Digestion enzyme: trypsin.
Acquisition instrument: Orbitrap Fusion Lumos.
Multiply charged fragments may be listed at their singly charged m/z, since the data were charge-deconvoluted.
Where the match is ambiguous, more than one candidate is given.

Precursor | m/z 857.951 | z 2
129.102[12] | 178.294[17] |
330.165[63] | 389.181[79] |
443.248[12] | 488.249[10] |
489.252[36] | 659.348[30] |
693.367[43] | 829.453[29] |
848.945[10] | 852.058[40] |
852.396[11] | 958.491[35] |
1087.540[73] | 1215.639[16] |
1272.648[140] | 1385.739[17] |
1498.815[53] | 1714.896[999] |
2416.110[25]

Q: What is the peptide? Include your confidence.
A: TDIIGKEEGLGAENLR
Conf.: 99%

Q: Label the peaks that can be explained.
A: 330.165 (b3), 443.248 (b4), 659.348 (y6), 693.367 (y13 2+), 829.453 (y8), 848.945 (precursor-H2O 2+), 958.491 (y9), 1087.540 (y10), 1215.639 (y11), 1272.648 (y12), 1385.739 (y13), 1498.815 (y14), 1714.896 (precursor)

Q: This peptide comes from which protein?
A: Acetyl-CoA carboxylase 1 (Acaca, Q5SWU9), residues 1782 to 1797.

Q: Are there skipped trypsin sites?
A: The peptide has 1, after K6.